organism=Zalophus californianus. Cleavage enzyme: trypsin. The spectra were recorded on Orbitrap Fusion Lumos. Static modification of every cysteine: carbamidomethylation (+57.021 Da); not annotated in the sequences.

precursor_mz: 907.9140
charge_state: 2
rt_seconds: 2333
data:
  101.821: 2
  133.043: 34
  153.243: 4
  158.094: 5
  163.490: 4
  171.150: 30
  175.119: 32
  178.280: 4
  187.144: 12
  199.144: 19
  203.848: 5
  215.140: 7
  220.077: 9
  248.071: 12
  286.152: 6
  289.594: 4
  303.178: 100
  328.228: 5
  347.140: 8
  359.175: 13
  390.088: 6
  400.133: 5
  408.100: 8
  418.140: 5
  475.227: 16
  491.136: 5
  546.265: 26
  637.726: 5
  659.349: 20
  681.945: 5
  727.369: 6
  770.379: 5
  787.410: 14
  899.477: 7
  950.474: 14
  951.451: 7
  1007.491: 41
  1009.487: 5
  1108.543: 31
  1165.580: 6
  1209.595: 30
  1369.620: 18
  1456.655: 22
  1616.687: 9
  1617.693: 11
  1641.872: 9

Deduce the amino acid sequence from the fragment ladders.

Precursor m/z 907.9140, charge 2+, neutral mass 1813.813 Da.

With water plus a proton (19.018) as the starting point, the y ladder from the C-terminus reads:
y1 175.119: +156.101 = R
y2 303.178: +128.059 = Q
y4 475.227: +172.049 = maybe D + G; order not shown
y5 546.265: +71.038 = A
y6 659.349: +113.084 = L/I
y7 787.410: +128.061 = Q
y8 950.474: +163.064 = Y
y9 1007.491: +57.017 = G
y10 1108.543: +101.052 = T
y11 1209.595: +101.052 = T
y12 1369.620: +160.025 = C(+57.02)
y13 1456.655: +87.035 = S
y14 1616.687: +160.032 = C(+57.02)
From: last y ion; to: whole peptide (MH+); difference: 198.13 = possibly V + V

b-ion series, N-terminus onward, starting at 1.007 (a proton):
b2 199.144: +198.137 = possibly V + V
b3 359.175: +160.031 = C(+57.02)

The steps fix {198.137}CSCTTGYQLA{172.049}QR, where a mass stands for residues that they leave open. Each L may be isoleucine.

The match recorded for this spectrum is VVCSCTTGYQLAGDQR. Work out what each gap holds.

VV weighs 198.137, for the gap of 198.137.
GD weighs 172.048, for the gap of 172.049.
The peptide's calculated mass is 1813.809 Da.

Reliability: 99%
Fragment assignments: 175.119 -> y1 +R, 303.178 -> y2 +Q, 475.227 -> y4 +GD, 546.265 -> y5 +A, 659.349 -> y6 +L, 787.410 -> y7 +Q, 950.474 -> y8 +Y, 1007.491 -> y9 +G, 1108.543 -> y10 +T, 1209.595 -> y11 +T, 1369.620 -> y12 +C, 1456.655 -> y13 +S, 1616.687 -> y14 +C, 199.144 -> b2 +VV, 359.175 -> b3 +C, 158.094 -> y1-NH3, 286.152 -> y2-NH3, 770.379 -> y7-NH3, 171.150 -> a2, 220.077 -> int. CS-CO, 248.071 -> int. CS, 347.140 -> int. VCS, 390.088 -> int. CSC-H2O, 408.100 -> int. CSC, 133.043 -> immonium C(cam), 1617.693 -> y14 13C